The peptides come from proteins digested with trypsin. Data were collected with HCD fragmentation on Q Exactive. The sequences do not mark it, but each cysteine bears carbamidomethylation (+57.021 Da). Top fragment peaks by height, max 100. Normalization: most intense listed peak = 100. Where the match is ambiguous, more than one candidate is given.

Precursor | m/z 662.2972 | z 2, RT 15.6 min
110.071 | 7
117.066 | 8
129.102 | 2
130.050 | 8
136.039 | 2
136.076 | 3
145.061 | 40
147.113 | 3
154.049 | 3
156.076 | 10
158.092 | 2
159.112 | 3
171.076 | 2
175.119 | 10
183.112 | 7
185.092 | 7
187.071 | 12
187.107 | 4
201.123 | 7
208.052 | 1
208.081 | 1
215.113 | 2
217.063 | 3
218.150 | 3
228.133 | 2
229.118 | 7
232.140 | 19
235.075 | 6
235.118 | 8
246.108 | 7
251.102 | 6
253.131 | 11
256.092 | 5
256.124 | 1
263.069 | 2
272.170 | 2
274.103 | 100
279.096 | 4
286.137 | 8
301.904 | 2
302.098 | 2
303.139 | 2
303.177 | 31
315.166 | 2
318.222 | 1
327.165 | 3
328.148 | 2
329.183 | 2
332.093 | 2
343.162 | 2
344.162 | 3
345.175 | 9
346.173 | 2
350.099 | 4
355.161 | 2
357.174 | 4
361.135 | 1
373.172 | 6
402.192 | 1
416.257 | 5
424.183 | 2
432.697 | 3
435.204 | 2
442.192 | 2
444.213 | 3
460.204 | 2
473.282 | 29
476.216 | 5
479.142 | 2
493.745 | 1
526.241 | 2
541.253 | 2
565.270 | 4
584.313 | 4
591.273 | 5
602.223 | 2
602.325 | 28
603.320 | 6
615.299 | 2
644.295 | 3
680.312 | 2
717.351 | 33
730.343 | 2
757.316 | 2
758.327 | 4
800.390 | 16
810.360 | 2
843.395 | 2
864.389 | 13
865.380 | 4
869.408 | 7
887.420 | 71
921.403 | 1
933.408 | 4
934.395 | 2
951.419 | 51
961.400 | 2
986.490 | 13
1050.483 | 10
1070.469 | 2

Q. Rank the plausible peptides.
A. SGEVSM[+15.9949]DEGIAGR
Posterior probability: 99%

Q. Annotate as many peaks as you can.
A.
mz,ion
175.119,y1
232.140,y2
303.177,y3
416.257,y4
473.282,y5
602.325,y6
717.351,y7
864.389,y8
432.697,y8^2+
951.419,y9
476.216,y9^2+
1050.483,y10
145.061,b2
274.103,b3
373.172,b4
460.204,b5
158.092,y1-NH3
215.113,y2-NH3
584.313,y6-H2O
800.390,y8-CH4SO
424.183,y8-NH3^2+
887.420,y9-CH4SO
933.408,y9-H2O
934.395,y9-NH3
444.213,y9-CH4SO^2+
986.490,y10-CH4SO
256.092,b3-H2O
355.161,b4-H2O
442.192,b5-H2O
117.066,a2
246.108,a3
345.175,a4
159.112,int VS-CO
187.071,int GE
187.107,int VS
201.123,int EV-CO
217.063,int SM[+15.9949]-H2O
229.118,int EV
235.075,int SM[+15.9949]
263.069,int M[+15.9949]D
286.137,int GEV
302.098,int DEG
332.093,int SM[+15.9949]D-H2O
350.099,int SM[+15.9949]D
479.142,int SM[+15.9949]DE